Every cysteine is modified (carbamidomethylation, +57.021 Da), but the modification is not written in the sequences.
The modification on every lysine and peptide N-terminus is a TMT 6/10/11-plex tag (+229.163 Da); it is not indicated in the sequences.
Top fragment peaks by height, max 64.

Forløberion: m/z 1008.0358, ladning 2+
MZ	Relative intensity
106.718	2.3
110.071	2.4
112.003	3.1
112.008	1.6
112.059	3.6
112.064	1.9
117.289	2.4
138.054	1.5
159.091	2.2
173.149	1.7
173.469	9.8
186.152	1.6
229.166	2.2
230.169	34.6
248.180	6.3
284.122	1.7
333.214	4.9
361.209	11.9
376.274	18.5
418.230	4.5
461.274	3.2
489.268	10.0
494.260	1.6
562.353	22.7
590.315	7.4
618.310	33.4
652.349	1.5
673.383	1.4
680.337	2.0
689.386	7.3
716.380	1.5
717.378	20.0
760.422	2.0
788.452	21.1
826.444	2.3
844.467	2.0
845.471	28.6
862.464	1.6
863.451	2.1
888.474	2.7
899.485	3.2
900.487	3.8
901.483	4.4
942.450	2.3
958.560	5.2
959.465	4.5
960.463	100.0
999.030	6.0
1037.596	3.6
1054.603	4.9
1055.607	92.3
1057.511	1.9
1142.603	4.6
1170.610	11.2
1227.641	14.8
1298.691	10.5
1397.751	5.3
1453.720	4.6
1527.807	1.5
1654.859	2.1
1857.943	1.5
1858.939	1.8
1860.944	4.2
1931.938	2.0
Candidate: MGAEVAGDPLGPEWK
Assignment confidence: 0.99
Modified residues: only the fixed ones
Elemental formula: C85[13C]8H145N19[15N]2O26S
Calculated monoisotopic mass: 2014.0599 Da
Bond coverage: 11 of 14
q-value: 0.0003
Protein match: 40S ribosomal protein S6 (CTHT_0005340, G0RY43)
Residues: 32-46
Taxon: Chaetomium thermophilum
Residues whose order the peaks leave open: A6-D8, P12-E13
Ions assigned:
159.091: immonium W
230.169: cleaved tag
284.122: int. GPE
333.214: a1
361.209: b1
376.274: y1
418.230: b2
461.274: a3
489.268: b3
494.260: int. PLGPE
562.353: y2
590.315: a4
618.310: b4
673.383: y3-18
680.337: int. PLGPEW
689.386: a5
717.378: b5
788.452: y4
845.471: y5
942.450: b8-18
958.560: y6
960.463: b8
999.030: p-18^2+
1037.596: y7-18
1055.607: y7
1057.511: b9
1142.603: a10
1170.610: b10
1298.691: y10
1397.751: y11
1453.720: b13
1654.859: y14

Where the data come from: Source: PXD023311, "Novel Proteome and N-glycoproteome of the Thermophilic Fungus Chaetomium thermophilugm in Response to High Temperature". The sample under study is from Thermochaetoides thermophila. Sample conditions: strain: CGMCC 3.17990; material: mycelium; medium: CCM medium; time: 3 days growth; temperature: 30, 50 and 55 °C mixed in one TMT set; fraction: 13. The peptides result from digestion with trypsin. Instrument: Q Exactive Plus; fragmentation: HCD.